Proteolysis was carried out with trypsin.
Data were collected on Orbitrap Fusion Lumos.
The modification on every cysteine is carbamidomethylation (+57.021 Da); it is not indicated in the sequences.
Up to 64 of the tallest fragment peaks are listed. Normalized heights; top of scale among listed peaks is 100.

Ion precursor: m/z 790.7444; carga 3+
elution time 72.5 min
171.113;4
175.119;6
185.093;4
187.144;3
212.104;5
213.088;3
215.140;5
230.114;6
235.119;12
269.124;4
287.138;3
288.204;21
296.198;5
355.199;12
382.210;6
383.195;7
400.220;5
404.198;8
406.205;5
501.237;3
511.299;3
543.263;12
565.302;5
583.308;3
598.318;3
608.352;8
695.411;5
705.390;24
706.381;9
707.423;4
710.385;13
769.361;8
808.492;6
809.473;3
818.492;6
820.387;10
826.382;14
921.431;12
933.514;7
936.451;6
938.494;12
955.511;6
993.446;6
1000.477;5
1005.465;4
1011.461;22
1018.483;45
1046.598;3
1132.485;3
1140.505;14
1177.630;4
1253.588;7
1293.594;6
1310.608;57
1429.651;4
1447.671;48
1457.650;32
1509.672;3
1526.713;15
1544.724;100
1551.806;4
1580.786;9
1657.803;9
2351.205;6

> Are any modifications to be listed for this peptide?
No, there is none to report.

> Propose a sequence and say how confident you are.
QTGLVTLLPHGLEGQGPEHSSGR
Reliability: firm
Could also be: none close

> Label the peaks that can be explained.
{"y(1)": 175.119, "y(4)": 406.205, "y(5)": 543.263, "y(7)": 769.361, "y(8)": 826.382, "y(10)": 1011.461, "y(11)": 1140.505, "y(12)": 1253.588, "y(13)": 1310.608, "y(14)": 1447.671, "y(15)": 1544.724, "y(16)": 1657.803, "b(2)": 230.114, "b(3)": 287.138, "b(4)": 400.220, "y(10)-H2O": 993.446, "y(13)-NH3": 1293.594, "y(14)-H2O": 1429.651, "y(15)-H2O": 1526.713, "b(2)-H2O": 212.104, "b(2)-NH3": 213.088, "b(3)-H2O": 269.124, "b(4)-H2O": 382.210, "b(4)-NH3": 383.195, "b(6)-NH3": 583.308, "b(7)-H2O": 695.411, "b(8)-H2O": 808.492, "b(8)-NH3": 809.473, "GL internal": 171.113, "TL-CO internal": 187.144, "TL internal": 215.140, "PH internal": 235.119}